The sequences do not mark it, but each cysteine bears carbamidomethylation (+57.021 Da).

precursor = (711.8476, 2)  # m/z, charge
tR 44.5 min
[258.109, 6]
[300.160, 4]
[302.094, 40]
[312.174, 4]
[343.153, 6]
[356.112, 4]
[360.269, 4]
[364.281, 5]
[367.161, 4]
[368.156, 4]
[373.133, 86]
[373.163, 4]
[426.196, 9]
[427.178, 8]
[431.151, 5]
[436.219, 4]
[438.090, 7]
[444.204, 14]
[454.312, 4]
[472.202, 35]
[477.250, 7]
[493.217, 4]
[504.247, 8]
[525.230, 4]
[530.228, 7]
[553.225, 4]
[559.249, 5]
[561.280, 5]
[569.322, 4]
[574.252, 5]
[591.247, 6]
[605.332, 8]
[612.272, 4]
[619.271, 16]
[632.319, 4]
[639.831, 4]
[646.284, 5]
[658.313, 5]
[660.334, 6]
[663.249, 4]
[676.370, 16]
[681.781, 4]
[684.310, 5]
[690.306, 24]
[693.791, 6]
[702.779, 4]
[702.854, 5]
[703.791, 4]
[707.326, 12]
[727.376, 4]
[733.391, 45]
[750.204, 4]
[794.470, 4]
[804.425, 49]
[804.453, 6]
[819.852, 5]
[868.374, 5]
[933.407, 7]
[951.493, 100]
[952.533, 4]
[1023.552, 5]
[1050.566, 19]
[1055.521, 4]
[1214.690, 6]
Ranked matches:
1. DADAVFAGADMIVK, probability 0.99
Modified residues: none; Elemental formula: C62H99N15O21S; Precursor mass error: -3.8 ppm; Matched intensity: 63%; Bond coverage: 7 of 13; Protein's organism: Caulobacter vibrioides; Neutral mass: 1421.681 Da; Peptide ends: one end was not made by the enzyme
Peaks accounted for:
| m/z | ion |
|---|---|
| 951.493 | y9 |
| 373.133 | b4 |
| 804.425 | y8 |
| 733.391 | y7 |
| 302.094 | b3 |
| 472.202 | b5 |
| 690.306 | b7 |
| 1050.566 | y10 |
| 676.370 | y6 |
| 619.271 | b6 |
| 444.204 | a5 |
| 605.332 | y5 |
| 258.109 | internal ADA |

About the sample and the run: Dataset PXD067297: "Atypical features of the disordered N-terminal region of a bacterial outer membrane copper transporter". Sample: Caulobacter vibrioides NA1000. Sample details: strain: NA1000; medium: PYE. The protease here was trypsin. MS used: timsTOF Pro.